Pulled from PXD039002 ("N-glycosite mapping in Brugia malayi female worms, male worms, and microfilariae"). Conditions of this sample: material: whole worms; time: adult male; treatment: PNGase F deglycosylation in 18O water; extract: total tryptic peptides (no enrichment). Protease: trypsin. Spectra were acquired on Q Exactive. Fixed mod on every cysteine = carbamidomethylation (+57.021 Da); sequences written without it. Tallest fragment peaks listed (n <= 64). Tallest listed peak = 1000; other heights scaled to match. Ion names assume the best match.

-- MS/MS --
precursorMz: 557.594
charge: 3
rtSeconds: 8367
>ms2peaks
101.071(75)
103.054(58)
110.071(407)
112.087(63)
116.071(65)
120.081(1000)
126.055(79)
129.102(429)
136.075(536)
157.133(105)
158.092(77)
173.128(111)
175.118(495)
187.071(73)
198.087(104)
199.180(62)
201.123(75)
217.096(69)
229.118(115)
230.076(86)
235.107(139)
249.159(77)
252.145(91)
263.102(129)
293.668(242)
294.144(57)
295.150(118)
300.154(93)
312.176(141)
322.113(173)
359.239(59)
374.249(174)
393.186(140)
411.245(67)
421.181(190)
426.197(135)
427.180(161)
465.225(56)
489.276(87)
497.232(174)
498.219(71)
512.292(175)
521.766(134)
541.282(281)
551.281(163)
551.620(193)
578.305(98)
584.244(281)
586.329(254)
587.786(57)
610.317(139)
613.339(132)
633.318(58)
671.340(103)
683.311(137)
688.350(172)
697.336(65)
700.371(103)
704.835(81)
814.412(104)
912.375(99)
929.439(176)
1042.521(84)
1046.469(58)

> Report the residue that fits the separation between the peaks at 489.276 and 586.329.
The gap equals 97.053 and corresponds to proline (P), which has a residue mass of 97.053.

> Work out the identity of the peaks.
Imm-F: 120.081
Imm-Y: 136.075
y1: 175.118
y5: 586.329
y5^2+: 293.668
y3: 374.249
a2: 235.107
b2: 263.102
y4: 489.276
y12^2+: 704.835
y1-NH3: 158.092
Imm-R-NH3: 112.087
y9: 1046.469
y10^2+: 587.786

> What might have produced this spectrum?
1. FDAYKEESDPDKAR | very strong, 99%